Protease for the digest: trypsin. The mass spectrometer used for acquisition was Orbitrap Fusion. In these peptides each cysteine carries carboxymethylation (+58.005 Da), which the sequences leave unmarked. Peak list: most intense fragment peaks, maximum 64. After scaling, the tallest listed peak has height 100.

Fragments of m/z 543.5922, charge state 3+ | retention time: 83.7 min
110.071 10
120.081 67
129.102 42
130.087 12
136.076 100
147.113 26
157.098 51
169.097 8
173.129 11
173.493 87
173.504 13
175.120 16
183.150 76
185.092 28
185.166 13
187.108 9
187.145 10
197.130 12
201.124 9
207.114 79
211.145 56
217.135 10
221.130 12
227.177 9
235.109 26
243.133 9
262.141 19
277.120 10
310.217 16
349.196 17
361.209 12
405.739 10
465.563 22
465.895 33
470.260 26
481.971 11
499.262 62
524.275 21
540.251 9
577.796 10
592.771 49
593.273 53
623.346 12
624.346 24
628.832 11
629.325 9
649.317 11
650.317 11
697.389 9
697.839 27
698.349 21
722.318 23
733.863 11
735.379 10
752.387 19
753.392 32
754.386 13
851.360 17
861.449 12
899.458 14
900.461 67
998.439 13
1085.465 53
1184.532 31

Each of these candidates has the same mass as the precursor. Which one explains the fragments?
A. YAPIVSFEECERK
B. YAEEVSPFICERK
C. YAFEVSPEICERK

A, sequence YAPIVSFEECERK. Counting the matched b and y ions gives 11 for A, 4 for B and 4 for C.

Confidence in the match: secure, 99%
Peak identities: 120.081 imm F | 129.102 y1-H2O | 130.087 y1-NH3 | 136.076 imm Y | 147.113 y1 | 207.114 a2 | 235.109 b2 | 310.217 int PIV | 465.563 y11+++ | 465.895 y11+++ isotope | 592.771 y9++ | 593.273 y4 | 649.317 y10++ | 697.839 y11++ | 722.318 y5 | 851.360 y6 | 998.439 y7 | 1085.465 y8 | 1184.532 y9
Likely co-fragmented peptide: SPFEVYVDK (2+), giving 185.092 b2 | 262.141 y2 | 361.209 y3 | 524.275 y4 | 623.346 y5 | 752.387 y6 | 899.458 y7